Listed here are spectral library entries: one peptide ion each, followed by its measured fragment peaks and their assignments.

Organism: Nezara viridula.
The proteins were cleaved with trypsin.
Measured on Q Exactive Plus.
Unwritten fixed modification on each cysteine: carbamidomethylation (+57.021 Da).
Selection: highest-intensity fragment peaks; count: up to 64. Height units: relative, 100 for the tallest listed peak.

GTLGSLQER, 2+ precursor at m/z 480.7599
67.349,4
70.066,11
72.081,9
74.061,4 imm. T
84.045,4 imm. E-H2O
84.081,11
86.061,4
86.097,100 imm. L/I
101.072,5 imm. Q
110.072,4
113.071,5
120.081,39
129.102,11
131.082,14 a2
133.043,6
136.075,3
141.066,4 b2-H2O
147.113,4
159.077,16 b2
165.102,10
171.113,5 int. LG
173.129,6 int. SL-CO
175.119,15 y1
187.144,5 int. TL-CO
199.180,5
201.124,3 int. SL
214.086,2
215.139,2 int. TL
226.155,4
254.150,15 b3-H2O
258.144,2 int. LGS
259.109,2
273.134,3
276.133,3
281.088,4
301.187,3
304.160,5 y2
307.665,4 y5-H2O^2
392.717,5 y7-H2O^2
395.715,2
401.728,5 y7^2
402.224,2
432.221,15 y3
471.750,3 parent-H2O^2
474.307,9
545.304,11 y4
567.287,3
568.293,5
573.370,3
630.393,9
632.335,23 y5
659.337,3
666.319,2
671.345,5 y6-H2O
682.319,4
683.318,12
689.357,77 y6
699.351,3
717.321,2
731.325,3
734.346,3
790.420,4
794.346,4
802.441,18 y7
Probability: 0.99

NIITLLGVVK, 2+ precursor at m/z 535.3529
84.081,1 imm. K-NH3
86.097,48 imm. L/I
88.040,11
89.060,1
120.081,4
129.102,3 y1-H2O
133.086,1
136.076,10
141.102,5
147.112,4 y1
155.118,7
167.055,4
175.118,3
183.112,11
199.180,6 int. II-CO
200.139,100 a2
211.143,1
215.138,4 int. IT
222.631,5
227.175,3 int. II
228.134,34 b2
239.094,2
246.180,4 y2
279.172,1
281.050,2
299.061,21
310.212,3
341.217,6 b3
345.249,2 y3
359.028,3
385.243,2 y4-NH3
402.270,9 y4
415.036,6
427.229,1
444.255,18
466.303,4
484.313,5
498.330,1 y5-NH3
503.105,1
515.354,7 y5
518.328,1
557.340,2
565.371,3
597.395,3
628.437,8 y6
729.485,30 y7
834.446,3
842.569,48 y8
965.634,4
Probability: 0.99

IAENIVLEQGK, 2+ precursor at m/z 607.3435
84.045,5 imm. E-H2O
84.081,3 imm. K-NH3
86.097,100 imm. L/I
86.102,3
102.055,7 imm. E
110.072,6
120.081,3
129.102,10 y1-H2O
130.087,2 y1-NH3
136.076,3
147.113,7 y1
157.134,49 a2
169.097,2
183.113,3
185.129,62 b2
185.165,3 int. IV-CO
197.129,3
199.108,3
200.140,2 int. NI-CO
201.087,7 int. AE
203.102,2
204.135,16 y2
213.161,3 int. IV
226.083,8 int. EN-H2O
228.135,6 int. NI
244.093,13 int. EN
311.172,6
314.175,11 b3
315.129,11 int. AEN
315.168,11 y3-NH3
327.203,6 int. NIV
332.193,21 y3
339.167,7 int. ENI-H2O
357.176,7 int. ENI
383.192,6
393.215,3
400.219,8 a4
411.187,2 b4-NH3
426.200,2
428.214,23 b4
438.236,3
443.226,8 y4-H2O
451.241,3
456.243,2 int. ENIV
461.236,23 y4
496.277,10
513.305,10 a5
524.272,7 b5-NH3
527.283,7
541.296,10 b5
557.292,3 y5-NH3
569.331,2
574.320,55 y5
574.405,3
673.388,81 y6
786.470,16 y7
883.490,3 y8-NH3
900.516,30 y8
901.508,16
902.471,3
1011.530,3
1012.552,3
1029.562,33 y9
1100.597,23 y10
Probability: 0.99

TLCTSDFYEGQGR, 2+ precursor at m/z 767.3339
129.102,4
133.043,55 imm. C(cam)
136.075,3 imm. Y
171.076,14
175.119,6 y1
187.144,100 a2
215.138,28 b2
232.140,15 y2
234.090,12 int. CT-CO
262.084,16 int. CT
284.160,5
375.169,10 b3
385.207,6
417.220,41 y4
464.142,10 int. CTSD
546.262,27 y5
642.754,4
651.260,11 y11-H2O^2
660.268,10 y11^2
669.372,5
709.325,53 y6
710.318,11
718.363,3
759.836,3
802.246,3
856.392,47 y7
971.421,36 y8
972.413,13
1041.432,4 y9-NH3
1058.241,4
1058.450,70 y9
1159.497,68 y10
1210.505,11
1302.494,10 y11-NH3
1319.532,64 y11
Probability: 0.99